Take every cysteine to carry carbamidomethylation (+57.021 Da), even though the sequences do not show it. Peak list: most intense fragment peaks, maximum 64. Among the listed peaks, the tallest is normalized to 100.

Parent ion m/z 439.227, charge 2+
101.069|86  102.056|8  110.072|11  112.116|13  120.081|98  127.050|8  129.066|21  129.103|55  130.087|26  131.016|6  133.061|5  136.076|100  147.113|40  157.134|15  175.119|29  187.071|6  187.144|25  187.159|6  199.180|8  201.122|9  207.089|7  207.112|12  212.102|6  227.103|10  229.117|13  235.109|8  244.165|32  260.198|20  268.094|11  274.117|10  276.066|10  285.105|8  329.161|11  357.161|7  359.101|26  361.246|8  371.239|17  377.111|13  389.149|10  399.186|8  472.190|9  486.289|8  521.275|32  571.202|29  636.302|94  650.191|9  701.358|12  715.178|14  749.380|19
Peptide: GALDCTIK (prob. 99%)
Mods: only the fixed ones | Elemental formula: C36H64N10O13S | Calculated mass: 876.4375 Da | Share of listed intensity explained: 43% | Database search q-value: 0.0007 | Source protein: Citrate lyase subunit gamma (citD, S6A1G8) | Measured neutral mass: 876.439 Da | Stretches of unproven order: G1-A2
Annotation:
mz,ion
636.302,y5
101.069,a2
129.103,y1-H2O
147.113,y1
521.275,y4
130.087,y1-NH3
359.101,int. DCT-H2O
129.066,b2
260.198,y2
749.380,y6
377.111,int. DCT
389.149,int. LDC
361.246,y3

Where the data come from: Sample details: organism: Treponema pedis; material: cell pellet. Protease for the digest: trypsin. MS instrument: Q Exactive.